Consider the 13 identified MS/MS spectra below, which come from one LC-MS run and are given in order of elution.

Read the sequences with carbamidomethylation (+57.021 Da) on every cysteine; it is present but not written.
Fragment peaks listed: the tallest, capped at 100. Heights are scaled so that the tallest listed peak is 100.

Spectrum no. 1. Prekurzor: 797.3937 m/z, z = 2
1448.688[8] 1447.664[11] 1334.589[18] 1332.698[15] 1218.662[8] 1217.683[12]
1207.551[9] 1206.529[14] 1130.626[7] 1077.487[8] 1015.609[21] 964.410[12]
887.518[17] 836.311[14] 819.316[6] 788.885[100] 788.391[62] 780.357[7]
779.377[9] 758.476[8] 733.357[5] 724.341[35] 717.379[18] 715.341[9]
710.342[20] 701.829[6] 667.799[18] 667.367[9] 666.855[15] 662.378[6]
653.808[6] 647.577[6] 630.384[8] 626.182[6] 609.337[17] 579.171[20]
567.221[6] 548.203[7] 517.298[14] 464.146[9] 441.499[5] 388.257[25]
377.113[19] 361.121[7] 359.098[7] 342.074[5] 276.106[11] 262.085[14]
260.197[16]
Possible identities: {"CTDSDKEKIEGAIK": "very strong"}
Chemical formula: C65H112N18O26S
Annotated peaks: y2 = 260.197, y4 = 388.257, y5 = 517.298, y6 = 630.384, y7 = 758.476, y8 = 887.518, y9 = 1015.609, y11 = 1217.683, y11++ = 609.337, y12 = 1332.698, y12++ = 666.855, y13++ = 717.379, b2 = 262.085, b3 = 377.113, b4 = 464.146, b5 = 579.171, b7 = 836.311, b8 = 964.410, b9 = 1077.487, b10 = 1206.529, b12 = 1334.589, b12++ = 667.799, b13 = 1447.664, b13++ = 724.341, b3-H2O = 359.098, b13-H2O++ = 715.341, parent-H2O++ = 788.391, parent-NH3++ = 788.885

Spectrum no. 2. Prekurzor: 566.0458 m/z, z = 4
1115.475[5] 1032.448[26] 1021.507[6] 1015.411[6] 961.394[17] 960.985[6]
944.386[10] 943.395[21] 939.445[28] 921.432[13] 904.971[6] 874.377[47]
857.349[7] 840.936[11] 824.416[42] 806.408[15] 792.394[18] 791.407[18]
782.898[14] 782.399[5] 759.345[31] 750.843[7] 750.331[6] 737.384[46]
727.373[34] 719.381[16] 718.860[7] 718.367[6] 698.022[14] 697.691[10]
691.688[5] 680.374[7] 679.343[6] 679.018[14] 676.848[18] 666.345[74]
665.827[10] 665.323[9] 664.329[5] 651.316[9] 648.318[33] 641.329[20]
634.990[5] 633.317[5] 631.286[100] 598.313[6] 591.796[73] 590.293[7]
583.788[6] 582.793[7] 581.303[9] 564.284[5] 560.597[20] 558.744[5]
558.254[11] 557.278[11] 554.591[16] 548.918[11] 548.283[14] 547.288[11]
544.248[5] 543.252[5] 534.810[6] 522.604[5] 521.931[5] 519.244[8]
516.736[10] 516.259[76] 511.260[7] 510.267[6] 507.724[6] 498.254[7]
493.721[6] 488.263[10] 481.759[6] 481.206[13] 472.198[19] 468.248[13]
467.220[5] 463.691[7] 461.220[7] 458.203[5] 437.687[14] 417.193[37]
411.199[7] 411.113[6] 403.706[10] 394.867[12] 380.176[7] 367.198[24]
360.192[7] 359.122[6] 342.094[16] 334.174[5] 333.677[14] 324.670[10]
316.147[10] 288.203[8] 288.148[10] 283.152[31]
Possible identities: {"GLGPQQVQTAVPDRDKGEHTK": "strong"}
Chemical formula: C95H157N31O33
Annotated peaks: y10++ = 591.796, y10+++ = 394.867, y11++ = 641.329, y12++ = 676.848, y13++ = 727.373, y14++ = 791.407, y15++ = 840.936, y16++ = 904.971, y19+++ = 697.691, b6 = 581.303, b7 = 680.374, y10-H2O++ = 582.793, y13-H2O++ = 718.367, y13-NH3++ = 718.860, y14-H2O++ = 782.399, y19+++ 13C = 698.022
Looks chimeric with: RMEVDQDSATPTYGK, 3+, precursor 566.60. Ions: b2 = 288.148, y3 = 367.198, b3 = 417.193, y4 = 468.248, b4 = 516.259, b5 = 631.286, y6 = 666.345, y7 = 737.384, b6 = 759.345, y8 = 824.416, b7 = 874.377, y9 = 939.445, b9 = 1032.448

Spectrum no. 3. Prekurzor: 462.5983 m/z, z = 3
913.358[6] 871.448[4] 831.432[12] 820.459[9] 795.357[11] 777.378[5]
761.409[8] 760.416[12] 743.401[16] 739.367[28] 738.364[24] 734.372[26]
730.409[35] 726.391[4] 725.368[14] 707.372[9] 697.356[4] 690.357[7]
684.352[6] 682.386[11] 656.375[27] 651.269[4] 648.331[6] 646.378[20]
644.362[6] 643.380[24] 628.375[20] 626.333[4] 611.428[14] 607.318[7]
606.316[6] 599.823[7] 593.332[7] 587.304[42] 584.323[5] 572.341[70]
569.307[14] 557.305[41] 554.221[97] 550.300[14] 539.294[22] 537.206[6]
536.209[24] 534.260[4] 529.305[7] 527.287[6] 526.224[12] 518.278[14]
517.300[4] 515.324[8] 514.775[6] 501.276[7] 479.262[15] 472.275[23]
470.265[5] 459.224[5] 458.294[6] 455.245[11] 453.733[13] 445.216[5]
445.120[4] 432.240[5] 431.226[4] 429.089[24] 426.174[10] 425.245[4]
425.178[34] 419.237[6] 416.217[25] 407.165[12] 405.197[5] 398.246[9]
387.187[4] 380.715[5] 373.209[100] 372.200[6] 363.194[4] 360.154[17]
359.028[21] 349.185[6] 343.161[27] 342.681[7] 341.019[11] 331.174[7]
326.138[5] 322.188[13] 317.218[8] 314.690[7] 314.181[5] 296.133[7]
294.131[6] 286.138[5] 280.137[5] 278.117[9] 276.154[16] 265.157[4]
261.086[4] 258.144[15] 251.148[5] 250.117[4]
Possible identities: {"ARELSVSAGGPLTK": "very strong"}
Chemical formula: C59H104N18O20
Annotated peaks: y4 = 458.294, y5 = 515.324, y6 = 572.341, y7 = 643.380, y7++ = 322.188, y8 = 730.409, b4 = 470.265, b5 = 557.305, b6 = 656.375, b7 = 743.401, b7++ = 372.200, b9 = 871.448, b5-H2O = 539.294, b7-NH3 = 726.391, b7-H2O++ = 363.194, a5 = 529.305, a6 = 628.375, int. VSA = 258.144
Looks chimeric with: HTGEEPFDVPEK, 3+, precursor 462.22. Ions: y2 = 276.154, b3 = 296.133, y3 = 373.209, b4 = 425.178, y4 = 472.275, b5 = 554.221, y5 = 587.304, b6 = 651.269, y6 = 734.372

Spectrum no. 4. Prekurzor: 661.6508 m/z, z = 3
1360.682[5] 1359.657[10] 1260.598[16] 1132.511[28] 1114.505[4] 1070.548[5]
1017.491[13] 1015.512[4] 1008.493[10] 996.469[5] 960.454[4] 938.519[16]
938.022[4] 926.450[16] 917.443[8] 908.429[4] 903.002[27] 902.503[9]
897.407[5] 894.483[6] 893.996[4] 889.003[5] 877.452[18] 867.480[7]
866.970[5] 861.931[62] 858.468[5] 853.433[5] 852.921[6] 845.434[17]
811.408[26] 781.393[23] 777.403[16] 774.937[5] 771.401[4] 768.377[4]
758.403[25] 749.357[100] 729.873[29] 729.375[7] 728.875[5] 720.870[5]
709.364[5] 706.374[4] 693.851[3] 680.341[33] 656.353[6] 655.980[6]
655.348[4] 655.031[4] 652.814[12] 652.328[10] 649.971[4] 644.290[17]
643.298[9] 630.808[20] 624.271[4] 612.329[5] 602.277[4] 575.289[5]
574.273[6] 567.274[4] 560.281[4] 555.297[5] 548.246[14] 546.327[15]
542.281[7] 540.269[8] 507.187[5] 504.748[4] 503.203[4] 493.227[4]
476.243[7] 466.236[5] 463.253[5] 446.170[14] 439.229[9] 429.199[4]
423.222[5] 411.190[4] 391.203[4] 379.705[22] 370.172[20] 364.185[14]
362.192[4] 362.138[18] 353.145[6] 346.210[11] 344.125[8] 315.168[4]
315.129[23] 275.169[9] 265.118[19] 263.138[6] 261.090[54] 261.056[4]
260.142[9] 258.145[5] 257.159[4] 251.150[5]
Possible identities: {"METYVVKDGDSPDSIAQK": "very strong"}
Chemical formula: C84H135N21O32S
Annotated peaks: y2 = 275.169, y3 = 346.210, y5 = 546.327, y7 = 758.403, y7++ = 379.705, y8 = 845.434, y8++ = 423.222, y9 = 960.454, y10 = 1017.491, y11 = 1132.511, y12 = 1260.598, y12++ = 630.808, y13++ = 680.341, y14++ = 729.873, y15++ = 811.408, y16++ = 861.931, y17++ = 926.450, b2 = 261.090, b3 = 362.138, b5 = 624.271, y2-H2O = 257.159, y2-NH3 = 258.145, y11-H2O = 1114.505, y14-H2O++ = 720.870, y16-H2O++ = 852.921, y17-H2O++ = 917.443, b3-H2O = 344.125, b4-H2O = 507.187, parent-NH3+++ = 655.980, int. YV = 263.138, int. TY = 265.118, int. TYV = 364.185, int. TYVV = 463.253, int. ETYV = 493.227

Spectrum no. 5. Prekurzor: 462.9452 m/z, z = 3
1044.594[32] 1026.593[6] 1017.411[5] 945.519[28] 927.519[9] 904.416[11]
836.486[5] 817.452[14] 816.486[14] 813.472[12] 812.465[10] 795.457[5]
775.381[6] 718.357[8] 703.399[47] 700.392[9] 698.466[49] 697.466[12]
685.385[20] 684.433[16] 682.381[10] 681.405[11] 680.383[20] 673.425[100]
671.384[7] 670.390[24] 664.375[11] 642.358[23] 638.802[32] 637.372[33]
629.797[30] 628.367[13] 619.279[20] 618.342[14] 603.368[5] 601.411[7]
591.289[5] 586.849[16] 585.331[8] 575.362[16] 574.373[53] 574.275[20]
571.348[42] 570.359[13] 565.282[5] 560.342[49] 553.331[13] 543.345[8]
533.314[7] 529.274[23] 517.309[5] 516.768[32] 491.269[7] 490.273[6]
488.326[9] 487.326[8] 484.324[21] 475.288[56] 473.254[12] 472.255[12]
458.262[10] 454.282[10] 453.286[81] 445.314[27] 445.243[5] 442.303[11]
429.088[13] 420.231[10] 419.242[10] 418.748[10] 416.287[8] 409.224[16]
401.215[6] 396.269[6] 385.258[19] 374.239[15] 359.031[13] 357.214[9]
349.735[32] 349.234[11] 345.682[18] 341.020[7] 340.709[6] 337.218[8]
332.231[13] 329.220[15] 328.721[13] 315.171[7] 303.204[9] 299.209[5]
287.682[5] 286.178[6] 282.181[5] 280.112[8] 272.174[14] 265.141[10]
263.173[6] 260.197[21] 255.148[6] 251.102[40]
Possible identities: {"LTKVEIEVTNLK": "very strong"}
Chemical formula: C62H111N15O20
Annotated peaks: y2 = 260.197, y3 = 374.239, y4 = 475.288, y5++ = 287.682, y6 = 703.399, y7 = 816.486, y8 = 945.519, y9 = 1044.594, y10++ = 586.849, y11++ = 637.372, b4 = 442.303, b5 = 571.348, b5++ = 286.178, b6 = 684.433, b7 = 813.472, y3-NH3 = 357.214, y4-NH3 = 458.262, y6-H2O = 685.385, y8-H2O = 927.519, y9-H2O = 1026.593, y11-H2O++ = 628.367, b5-H2O = 553.331, b7-H2O = 795.457, int. TKV = 329.220
Looks chimeric with: QPPLALVGK, 2+, precursor 461.79. Ions: y3 = 303.204, y4 = 416.287, y5 = 487.326, y7 = 697.466

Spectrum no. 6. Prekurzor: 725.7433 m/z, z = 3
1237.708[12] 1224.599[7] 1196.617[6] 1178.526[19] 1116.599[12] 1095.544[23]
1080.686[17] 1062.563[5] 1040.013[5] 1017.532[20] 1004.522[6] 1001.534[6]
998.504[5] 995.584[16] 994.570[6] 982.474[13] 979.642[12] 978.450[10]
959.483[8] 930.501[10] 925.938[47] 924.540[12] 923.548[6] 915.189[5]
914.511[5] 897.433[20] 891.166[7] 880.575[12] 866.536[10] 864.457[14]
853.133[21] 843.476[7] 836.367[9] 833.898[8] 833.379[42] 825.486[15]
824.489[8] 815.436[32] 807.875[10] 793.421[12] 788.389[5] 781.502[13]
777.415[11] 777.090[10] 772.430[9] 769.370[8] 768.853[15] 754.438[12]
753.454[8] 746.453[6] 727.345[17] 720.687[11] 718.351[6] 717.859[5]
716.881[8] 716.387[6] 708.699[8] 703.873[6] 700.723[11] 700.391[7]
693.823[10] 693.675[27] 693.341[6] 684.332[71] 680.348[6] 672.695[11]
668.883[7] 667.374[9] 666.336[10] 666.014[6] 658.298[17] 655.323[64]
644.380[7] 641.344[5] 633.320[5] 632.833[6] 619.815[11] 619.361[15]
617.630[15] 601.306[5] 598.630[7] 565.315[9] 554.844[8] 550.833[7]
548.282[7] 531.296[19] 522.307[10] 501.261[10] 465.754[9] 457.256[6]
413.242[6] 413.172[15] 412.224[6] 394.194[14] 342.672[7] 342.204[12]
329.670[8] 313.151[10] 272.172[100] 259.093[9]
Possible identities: {"LKALGAQVVVTPTNVPAEDPR": "strong"}
Chemical formula: C96H163N27O30
Annotated peaks: y2 = 272.172, y6 = 684.332, y6++ = 342.672, y8 = 897.433, y9 = 998.504, y10 = 1095.544, y10++ = 548.282, y11 = 1196.617, b8 = 781.502, b9 = 880.575, b10 = 979.642, b11 = 1080.686, b15++ = 746.453, y6-H2O = 666.336, int. PTN = 313.151, int. PTNV = 412.224, int. PAED = 413.172

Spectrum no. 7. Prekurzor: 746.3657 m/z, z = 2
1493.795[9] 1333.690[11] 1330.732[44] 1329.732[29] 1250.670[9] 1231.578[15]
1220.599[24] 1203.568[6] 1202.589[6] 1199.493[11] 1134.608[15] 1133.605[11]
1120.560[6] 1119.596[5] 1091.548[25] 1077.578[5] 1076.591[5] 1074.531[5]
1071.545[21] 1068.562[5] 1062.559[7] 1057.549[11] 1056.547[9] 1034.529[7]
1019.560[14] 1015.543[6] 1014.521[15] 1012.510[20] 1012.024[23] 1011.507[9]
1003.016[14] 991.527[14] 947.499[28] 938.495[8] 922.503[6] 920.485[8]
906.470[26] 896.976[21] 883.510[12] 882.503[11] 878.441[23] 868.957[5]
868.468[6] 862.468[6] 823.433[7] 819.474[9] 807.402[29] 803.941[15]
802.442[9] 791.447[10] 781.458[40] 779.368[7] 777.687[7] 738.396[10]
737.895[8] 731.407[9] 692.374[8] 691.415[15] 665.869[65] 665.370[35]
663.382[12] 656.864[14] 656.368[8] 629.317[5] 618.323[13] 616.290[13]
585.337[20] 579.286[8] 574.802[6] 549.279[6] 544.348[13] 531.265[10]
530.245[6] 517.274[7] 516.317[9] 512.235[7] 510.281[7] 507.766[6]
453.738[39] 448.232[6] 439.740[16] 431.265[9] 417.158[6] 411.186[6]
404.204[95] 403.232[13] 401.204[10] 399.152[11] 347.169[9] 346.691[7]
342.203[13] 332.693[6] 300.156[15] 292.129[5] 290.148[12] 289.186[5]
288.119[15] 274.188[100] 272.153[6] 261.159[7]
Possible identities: {"LFCGPDALTAVGDR": "strong"}
Chemical formula: C64H102N18O21S
Annotated peaks: y2 = 290.148, y3 = 347.169, y5 = 517.274, y6 = 618.323, y7 = 731.407, y8 = 802.442, y10 = 1014.521, y10++ = 507.766, y11 = 1071.545, y12 = 1231.578, y12++ = 616.290, b2 = 261.159, b12 = 1202.589
Looks chimeric with: VLETGEIYPVGGHTPVPVDVR, 3+, precursor 745.40. Ions: y2 = 274.188, b3 = 342.203, y5 = 585.337, b6 = 629.317, y7 = 781.458, y8 = 882.503, y9 = 1019.560, y10 = 1076.591, y11 = 1133.605, y13 = 1329.732

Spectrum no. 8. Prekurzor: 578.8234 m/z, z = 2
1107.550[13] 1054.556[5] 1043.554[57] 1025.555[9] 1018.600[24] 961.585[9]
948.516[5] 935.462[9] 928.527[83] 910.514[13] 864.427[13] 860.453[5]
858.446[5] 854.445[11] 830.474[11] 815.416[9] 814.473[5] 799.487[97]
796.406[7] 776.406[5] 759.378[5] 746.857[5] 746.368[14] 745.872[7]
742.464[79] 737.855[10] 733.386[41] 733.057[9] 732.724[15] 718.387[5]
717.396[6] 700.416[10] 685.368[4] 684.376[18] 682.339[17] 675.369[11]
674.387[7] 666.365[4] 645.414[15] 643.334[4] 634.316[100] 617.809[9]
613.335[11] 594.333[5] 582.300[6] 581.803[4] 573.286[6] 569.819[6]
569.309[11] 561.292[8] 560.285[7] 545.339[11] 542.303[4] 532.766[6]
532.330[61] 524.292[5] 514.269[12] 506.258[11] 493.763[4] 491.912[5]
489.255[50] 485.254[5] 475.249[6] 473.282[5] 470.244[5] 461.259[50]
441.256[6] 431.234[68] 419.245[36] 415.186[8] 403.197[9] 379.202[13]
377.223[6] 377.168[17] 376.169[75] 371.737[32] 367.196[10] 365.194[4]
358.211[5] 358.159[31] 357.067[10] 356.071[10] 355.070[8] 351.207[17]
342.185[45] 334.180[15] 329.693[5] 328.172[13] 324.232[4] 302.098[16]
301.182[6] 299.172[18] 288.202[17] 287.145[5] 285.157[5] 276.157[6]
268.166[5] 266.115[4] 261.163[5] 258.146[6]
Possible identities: {"LDEGPILMLR": "very strong"}
Chemical formula: C51H89N13O15S
Annotated peaks: y2 = 288.202, y3 = 419.245, y4 = 532.330, y5 = 645.414, y6 = 742.464, y6++ = 371.737, y7 = 799.487, y8 = 928.527, y9 = 1043.554, b3 = 358.159, b4 = 415.186, y8-H2O = 910.514, y9-H2O = 1025.555, parent-H2O++ = 569.819, int. GPI = 268.166, int. DEG = 302.098

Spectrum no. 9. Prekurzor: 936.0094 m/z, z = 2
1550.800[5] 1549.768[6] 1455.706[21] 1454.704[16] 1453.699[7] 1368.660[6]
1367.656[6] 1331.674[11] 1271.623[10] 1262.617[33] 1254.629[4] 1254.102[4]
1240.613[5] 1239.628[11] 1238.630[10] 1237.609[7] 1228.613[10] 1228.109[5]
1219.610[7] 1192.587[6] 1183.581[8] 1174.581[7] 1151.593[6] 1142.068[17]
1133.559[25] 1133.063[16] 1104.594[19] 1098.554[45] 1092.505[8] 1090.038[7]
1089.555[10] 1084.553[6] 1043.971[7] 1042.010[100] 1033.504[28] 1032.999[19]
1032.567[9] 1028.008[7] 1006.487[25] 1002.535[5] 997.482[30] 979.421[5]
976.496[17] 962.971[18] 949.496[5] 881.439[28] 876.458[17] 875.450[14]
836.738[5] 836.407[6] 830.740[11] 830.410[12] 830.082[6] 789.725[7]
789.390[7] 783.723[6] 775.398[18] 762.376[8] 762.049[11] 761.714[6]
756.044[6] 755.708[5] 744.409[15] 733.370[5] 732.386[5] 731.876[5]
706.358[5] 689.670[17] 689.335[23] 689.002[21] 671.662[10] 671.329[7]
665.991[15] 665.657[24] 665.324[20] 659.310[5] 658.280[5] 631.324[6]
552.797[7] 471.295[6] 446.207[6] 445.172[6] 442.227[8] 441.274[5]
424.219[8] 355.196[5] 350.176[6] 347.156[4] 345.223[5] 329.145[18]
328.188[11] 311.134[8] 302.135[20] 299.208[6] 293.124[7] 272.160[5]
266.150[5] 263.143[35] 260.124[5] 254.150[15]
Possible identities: {"LDVLVNNAGVAVDGLVM[+15.9949]R": "strong"}
Chemical formula: C80H139N23O26S
Annotated peaks: y6 = 706.358, y8 = 876.458, y10 = 1032.567, y13 = 1331.674, b3 = 328.188, b4 = 441.274, y6-NH3 = 689.335

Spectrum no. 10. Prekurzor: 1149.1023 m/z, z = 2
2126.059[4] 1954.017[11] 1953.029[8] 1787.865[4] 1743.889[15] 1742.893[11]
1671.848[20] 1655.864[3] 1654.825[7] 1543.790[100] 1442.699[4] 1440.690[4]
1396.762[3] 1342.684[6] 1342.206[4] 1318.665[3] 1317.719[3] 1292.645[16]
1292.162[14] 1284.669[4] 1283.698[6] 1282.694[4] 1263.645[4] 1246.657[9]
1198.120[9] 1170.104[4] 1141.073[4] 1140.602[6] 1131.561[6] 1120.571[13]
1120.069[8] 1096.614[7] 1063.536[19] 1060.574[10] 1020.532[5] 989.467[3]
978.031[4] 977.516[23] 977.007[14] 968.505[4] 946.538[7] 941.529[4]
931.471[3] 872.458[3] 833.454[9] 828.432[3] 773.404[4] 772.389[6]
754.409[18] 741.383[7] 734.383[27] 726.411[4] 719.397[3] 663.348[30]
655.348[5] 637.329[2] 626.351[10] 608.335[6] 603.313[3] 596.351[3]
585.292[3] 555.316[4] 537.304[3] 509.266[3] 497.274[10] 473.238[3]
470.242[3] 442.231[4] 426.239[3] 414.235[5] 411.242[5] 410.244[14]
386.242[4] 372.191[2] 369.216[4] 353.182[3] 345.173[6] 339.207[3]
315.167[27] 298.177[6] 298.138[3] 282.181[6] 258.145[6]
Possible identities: {"SAVSPLAQPEAWNLVAPEYVR": "very strong"}
Chemical formula: C105H161N27O31
Annotated peaks: y5 = 663.348, y6 = 734.383, y7 = 833.454, y8 = 946.538, y9 = 1060.574, y10 = 1246.657, y13 = 1543.790, y13++ = 772.389, y14 = 1671.848, y15 = 1742.893, y17 = 1953.029, y17++ = 977.007, y18++ = 1020.532, b3 = 258.145, b4 = 345.173, b5 = 442.231, b6 = 555.316, b7 = 626.351, b8 = 754.409, y14-NH3 = 1654.825, y17-NH3++ = 968.505, b6-H2O = 537.304, b7-H2O = 608.335, a5 = 414.235, a8 = 726.411, parent-NH3++ = 1140.602, int. PLA = 282.181, int. PEA = 298.138, int. SPL = 298.177, int. SPLA = 369.216, y17++ 13C = 977.516, y15 13C = 1743.889, y17 13C = 1954.017

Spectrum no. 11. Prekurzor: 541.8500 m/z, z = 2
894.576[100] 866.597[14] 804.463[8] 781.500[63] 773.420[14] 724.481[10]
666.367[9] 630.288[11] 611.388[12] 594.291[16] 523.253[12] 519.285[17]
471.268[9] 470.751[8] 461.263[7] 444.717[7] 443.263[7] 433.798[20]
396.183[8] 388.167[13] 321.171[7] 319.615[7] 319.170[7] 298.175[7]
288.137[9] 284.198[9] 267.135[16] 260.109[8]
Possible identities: {"AKLGQILGLLG": "strong"}
Chemical formula: C50H91N13O13
Annotated peaks: b6 = 611.388, b7 = 724.481, b8 = 781.500, b9 = 894.576, y3-H2O = 284.198

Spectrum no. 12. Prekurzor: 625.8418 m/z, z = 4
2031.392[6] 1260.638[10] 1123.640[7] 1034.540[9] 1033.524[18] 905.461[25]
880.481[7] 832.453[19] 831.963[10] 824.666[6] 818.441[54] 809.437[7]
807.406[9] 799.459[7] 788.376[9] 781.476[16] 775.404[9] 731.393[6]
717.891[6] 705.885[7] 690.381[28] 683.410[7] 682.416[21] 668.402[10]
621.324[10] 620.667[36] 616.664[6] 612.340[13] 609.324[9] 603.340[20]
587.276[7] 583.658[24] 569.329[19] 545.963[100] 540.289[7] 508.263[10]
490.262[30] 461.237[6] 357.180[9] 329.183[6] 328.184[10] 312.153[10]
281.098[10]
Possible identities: {"VLDGAILVLCSVAGVQSQSITVDR": "strong"}
Chemical formula: C107H186N30O36S
Annotated peaks: y4 = 490.262, y5 = 603.340, y6 = 690.381, y7 = 818.441, y8 = 905.461, y9 = 1033.524, y12 = 1260.638, b3 = 328.184, b6 = 569.329, b7 = 682.416, b8 = 781.476, y9-H2O++ = 508.263, b11-H2O = 1123.640, int. QSI = 329.183

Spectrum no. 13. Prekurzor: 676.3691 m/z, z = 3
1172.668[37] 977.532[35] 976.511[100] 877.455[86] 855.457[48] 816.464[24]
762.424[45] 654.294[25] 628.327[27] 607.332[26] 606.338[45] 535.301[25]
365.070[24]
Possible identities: {"TGLVDAALNPVVDGVANVFR": "strong"}
Chemical formula: C90H147N25O28
Annotated peaks: y4 = 535.301, y5 = 606.338, y7 = 762.424, y8 = 877.455, y9 = 976.511, b7 = 628.327, b9 = 855.457

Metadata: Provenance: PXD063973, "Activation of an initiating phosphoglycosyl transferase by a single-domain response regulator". The sample was obtained from Myxococcus xanthus DK 1622. Recorded for this sample: strain: DK1622 background; material: cells. Digestion of the proteins employed trypsin. Fragmentation: HCD; instrument: Orbitrap Exploris 480.